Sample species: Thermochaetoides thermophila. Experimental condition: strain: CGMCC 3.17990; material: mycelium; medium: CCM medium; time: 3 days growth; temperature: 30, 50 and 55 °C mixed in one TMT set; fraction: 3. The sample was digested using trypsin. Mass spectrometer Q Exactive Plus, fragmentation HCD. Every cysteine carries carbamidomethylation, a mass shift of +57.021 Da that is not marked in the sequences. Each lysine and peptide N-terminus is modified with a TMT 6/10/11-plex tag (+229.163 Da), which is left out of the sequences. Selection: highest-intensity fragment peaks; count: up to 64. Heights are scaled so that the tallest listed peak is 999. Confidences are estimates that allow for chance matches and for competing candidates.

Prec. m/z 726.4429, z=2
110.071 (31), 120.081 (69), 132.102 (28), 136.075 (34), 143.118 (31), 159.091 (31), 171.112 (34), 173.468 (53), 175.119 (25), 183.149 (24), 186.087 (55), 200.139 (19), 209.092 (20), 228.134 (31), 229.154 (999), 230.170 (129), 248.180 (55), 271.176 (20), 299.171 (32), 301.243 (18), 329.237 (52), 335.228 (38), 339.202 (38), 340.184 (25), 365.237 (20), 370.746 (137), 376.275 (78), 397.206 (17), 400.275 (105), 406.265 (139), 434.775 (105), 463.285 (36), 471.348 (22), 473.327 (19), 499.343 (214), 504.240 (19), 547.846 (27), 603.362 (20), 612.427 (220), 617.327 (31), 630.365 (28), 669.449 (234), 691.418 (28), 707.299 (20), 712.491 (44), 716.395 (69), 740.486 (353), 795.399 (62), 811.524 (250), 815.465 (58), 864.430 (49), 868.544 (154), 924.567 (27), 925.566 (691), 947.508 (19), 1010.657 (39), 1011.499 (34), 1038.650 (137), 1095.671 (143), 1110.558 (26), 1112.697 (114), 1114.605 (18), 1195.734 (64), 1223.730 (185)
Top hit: VAVLGAAGGIGQPL (confidence 99%)
Modifications: only the fixed ones
Elemental formula: C63[13C]4H115N16[15N]O18
Monoisotopic mass: 1450.8711 Da
Precursor error: +0.1 ppm
Share of listed intensity explained: 73%
Protein match: Malate dehydrogenase (CTHT_0032190, G0S4Z3)
Position in protein: 22-35
Residues the ladder does not order: none
Interpreted peaks: 132.102 [y(1)], 229.154 [y(2)], 329.237 [b(1)], 400.275 [b(2)], 499.343 [b(3)], 612.427 [b(4)], 669.449 [b(5)], 740.486 [b(6)], 811.524 [b(7)], 868.544 [b(8)], 925.566 [b(9)], 1038.650 [b(10)], 1095.671 [b(11)], 1223.730 [b(12)], 339.202 [y(3)-H2O], 340.184 [y(3)-NH3], 397.206 [y(4)-NH3], 301.243 [a(1)], 471.348 [a(3)], 712.491 [a(6)], 1010.657 [a(10)], 1195.734 [a(12)], 143.118 [int(AV-CO)], 171.112 [int(AV)], 186.087 [int(GQ)], 228.134 [int(GGI)], 299.171 [int(IGQ)], 230.170 [whole tag]